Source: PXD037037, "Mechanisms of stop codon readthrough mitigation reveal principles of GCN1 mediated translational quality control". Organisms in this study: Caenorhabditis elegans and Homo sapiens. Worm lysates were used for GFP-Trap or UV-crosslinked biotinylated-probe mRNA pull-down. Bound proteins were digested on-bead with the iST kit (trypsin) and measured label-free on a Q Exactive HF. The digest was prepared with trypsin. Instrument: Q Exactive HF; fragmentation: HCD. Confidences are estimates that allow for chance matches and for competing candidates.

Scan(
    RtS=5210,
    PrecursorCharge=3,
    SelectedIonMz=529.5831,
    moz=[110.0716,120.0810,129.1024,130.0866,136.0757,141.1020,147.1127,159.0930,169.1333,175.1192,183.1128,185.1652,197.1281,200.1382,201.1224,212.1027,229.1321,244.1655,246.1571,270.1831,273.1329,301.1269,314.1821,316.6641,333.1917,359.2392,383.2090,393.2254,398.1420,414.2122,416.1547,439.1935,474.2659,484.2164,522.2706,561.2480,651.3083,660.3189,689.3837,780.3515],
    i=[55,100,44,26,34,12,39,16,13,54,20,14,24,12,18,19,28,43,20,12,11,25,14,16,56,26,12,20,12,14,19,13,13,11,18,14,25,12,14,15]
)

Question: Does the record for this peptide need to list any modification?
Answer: Yes, list oxidation on M4.

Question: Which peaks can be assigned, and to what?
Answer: 175.1192 is y1 +R, 246.1571 is y2 +A, 393.2254 is y3 +F, 522.2706 is y4 +E, 651.3083 is y5 +E, 780.3515 is y6 +E, 414.2122 is b3 +IYH, 561.2480 is b4 +M(ox), 660.3189 is b5 +V, 229.1321 is y2-NH3, 110.0716 is imm H, 120.0810 is imm F, 136.0757 is imm Y

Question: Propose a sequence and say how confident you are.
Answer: IYHM(ox)VFEEEFAR (99%)